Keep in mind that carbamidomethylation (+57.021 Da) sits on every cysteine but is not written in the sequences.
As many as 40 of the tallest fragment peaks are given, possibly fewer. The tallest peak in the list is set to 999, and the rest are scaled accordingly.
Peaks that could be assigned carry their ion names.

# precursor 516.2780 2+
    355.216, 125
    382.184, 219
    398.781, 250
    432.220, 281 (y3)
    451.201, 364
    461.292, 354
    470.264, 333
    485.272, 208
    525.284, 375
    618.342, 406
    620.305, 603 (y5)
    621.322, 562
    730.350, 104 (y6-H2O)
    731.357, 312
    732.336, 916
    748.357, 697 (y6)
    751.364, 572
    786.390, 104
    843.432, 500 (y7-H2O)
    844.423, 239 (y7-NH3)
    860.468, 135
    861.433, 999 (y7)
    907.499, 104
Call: AVLQSTEQR
Posterior probability: 99%
Modified residues: none
Chemical formula: C42H74N14O16
Error: +0.7 ppm
Explained intensity: 39%
Cleavages seen: 4 of 8
Source protein: Uncharacterized protein (LRRFIP1, A0AC11APP3)
Position in protein: 392-400
Organism: Ovis aries
Observed mass: 1030.541 Da
Residues whose order the peaks leave open: A1-V2, S5-T6, E7-R9

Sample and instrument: Sample organism: Ovis aries. Protein digestion was performed with trypsin. Which instrument? timsTOF Pro.